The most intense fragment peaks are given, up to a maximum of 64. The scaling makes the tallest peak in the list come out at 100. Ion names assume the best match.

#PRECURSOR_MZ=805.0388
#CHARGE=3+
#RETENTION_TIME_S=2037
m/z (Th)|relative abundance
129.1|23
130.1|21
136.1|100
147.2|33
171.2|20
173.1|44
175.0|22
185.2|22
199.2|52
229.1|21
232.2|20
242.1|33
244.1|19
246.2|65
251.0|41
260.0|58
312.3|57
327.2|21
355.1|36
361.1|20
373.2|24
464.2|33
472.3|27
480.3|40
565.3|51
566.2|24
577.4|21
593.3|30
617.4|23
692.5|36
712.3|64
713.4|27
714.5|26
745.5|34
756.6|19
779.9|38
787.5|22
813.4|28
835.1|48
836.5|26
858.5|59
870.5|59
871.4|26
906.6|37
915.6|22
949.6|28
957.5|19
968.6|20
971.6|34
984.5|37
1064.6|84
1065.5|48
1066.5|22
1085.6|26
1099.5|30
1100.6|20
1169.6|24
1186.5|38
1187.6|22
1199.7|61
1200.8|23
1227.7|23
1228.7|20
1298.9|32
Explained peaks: immonium Y 136.1, b10 1064.6, y2 246.2, y6 712.3, y8 870.5, b3 260.0, y5 565.3, b10 isotope 1065.5, b2 173.1, y11 1186.5, y9 984.5, b4-H2O 355.1, y17 2+ 971.6, y4 464.2, y1 147.2, b3-H2O 242.1, y10 1099.5, b9 949.6, y7 813.4, y6 isotope 713.4, b5 472.3, b8 836.5, y8 isotope 871.4, b4 373.2, y5 isotope 566.2, y1-H2O 129.1, b11 1227.7, y11 isotope 1187.6, y2-NH3 229.1, y3 361.1, b11 isotope 1228.7, y10 isotope 1100.6
Candidates: {"DGSIVIHNLDYSDNGTFTCDVK": "99%"}
Molecular formula: C103H157N27O38S
Precursor error: +1.7 ppm
Protein match: Myelin protein P0 (Mpz, P27573)
Location: 109-130
Species: Mus musculus
Observed mass: 2412.095 Da
Order not fixed by the main ion series: D1-G2, I6-N8

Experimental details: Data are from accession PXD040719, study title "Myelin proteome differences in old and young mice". Organism(s): Mus musculus. Sample details: strain: C57BL/6J; material: sciatic nerve myelin fraction (pooled nerves); extract: myelin isolated by sucrose gradient ultracentrifugation. The protease used was trypsin. The instrument in this experiment was Orbitrap Fusion Lumos; ions were fragmented by HCD. Fragment tolerance: 0.5 m/z.